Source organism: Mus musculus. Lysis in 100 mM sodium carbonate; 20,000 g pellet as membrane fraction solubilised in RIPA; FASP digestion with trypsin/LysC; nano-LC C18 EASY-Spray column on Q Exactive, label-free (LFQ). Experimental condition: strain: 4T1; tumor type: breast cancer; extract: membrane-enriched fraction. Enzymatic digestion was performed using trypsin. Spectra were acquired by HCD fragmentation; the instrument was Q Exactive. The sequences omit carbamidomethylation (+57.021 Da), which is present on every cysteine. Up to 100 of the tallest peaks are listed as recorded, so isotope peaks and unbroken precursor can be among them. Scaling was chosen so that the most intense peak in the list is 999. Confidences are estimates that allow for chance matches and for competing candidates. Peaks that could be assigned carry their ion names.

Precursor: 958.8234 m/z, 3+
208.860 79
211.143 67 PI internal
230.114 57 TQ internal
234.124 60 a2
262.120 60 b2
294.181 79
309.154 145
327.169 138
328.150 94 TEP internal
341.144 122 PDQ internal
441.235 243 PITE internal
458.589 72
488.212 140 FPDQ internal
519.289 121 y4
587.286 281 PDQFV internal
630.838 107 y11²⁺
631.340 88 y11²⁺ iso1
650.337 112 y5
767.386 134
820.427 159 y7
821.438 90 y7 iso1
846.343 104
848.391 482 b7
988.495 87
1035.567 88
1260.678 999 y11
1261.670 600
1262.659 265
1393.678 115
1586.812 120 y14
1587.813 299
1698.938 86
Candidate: NFPDQFVPITEPTQPETIAVMSWVK
Est. probability: 90%
Mods: none; Monoisotopic mass: 2873.4310 Da; Error: +6.1 ppm; Matched intensity: 60%; Bonds covered: 7 of 24; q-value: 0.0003; Organism: Mus musculus; Precursor neutral mass: 2873.448 Da; Order not shown by the fragments: N1-F2, P3-V7, P8-E11, P12-Q14, P15-I18, A19-V20, S22-K25